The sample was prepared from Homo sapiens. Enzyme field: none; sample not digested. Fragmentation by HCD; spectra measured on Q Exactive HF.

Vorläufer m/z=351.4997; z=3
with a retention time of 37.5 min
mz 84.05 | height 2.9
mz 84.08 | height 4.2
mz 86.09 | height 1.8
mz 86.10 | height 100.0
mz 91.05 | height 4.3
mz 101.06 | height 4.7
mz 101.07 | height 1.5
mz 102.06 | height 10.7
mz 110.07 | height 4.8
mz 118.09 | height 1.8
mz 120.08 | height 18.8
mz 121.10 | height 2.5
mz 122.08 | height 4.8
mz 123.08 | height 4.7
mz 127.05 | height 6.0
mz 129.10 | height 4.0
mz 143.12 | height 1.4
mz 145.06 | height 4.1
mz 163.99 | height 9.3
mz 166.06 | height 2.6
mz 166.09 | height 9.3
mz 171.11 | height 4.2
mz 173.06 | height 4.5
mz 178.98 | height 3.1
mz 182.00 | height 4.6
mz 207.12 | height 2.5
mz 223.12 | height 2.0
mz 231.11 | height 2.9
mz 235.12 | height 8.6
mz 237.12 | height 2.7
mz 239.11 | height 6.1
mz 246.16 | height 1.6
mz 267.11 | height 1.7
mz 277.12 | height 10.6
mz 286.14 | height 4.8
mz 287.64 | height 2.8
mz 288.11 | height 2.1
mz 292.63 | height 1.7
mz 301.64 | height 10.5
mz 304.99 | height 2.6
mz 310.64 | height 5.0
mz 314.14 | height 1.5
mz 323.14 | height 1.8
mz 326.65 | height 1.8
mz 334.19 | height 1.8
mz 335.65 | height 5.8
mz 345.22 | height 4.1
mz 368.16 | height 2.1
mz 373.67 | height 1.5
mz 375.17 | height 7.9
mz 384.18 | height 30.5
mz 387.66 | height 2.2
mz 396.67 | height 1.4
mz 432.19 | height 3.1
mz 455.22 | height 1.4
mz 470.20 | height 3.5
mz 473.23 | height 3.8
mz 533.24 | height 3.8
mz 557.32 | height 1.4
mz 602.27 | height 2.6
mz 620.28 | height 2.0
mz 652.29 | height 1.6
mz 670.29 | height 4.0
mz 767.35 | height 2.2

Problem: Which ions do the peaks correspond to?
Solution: 166.09 -> y1; 432.19 -> y3; 533.24 -> y4; 670.29 -> y5; 335.65 -> y5++; 767.35 -> y6; 384.18 -> y6++; 470.20 -> y8++; 171.11 -> b2; 286.14 -> b3; 277.12 -> y2-H2O; 652.29 -> y5-H2O; 326.65 -> y5-H2O++; 375.17 -> y6-H2O++; 143.12 -> a2; 145.06 -> internal-GD-CO; 173.06 -> internal-GD; 207.12 -> internal-PH-CO; 235.12 -> internal-PH; 239.11 -> internal-HT; 267.11 -> internal-HE; 368.16 -> internal-THE; 473.23 -> internal-PHTH; 602.27 -> internal-PHTHE; 84.05 -> Imm-E-H2O; 86.10 -> Imm-L/I; 102.06 -> Imm-E; 110.07 -> Imm-H; 120.08 -> Imm-F

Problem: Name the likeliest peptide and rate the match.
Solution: IGDPHTHEF, near certain

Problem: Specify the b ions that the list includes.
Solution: b2 and b3.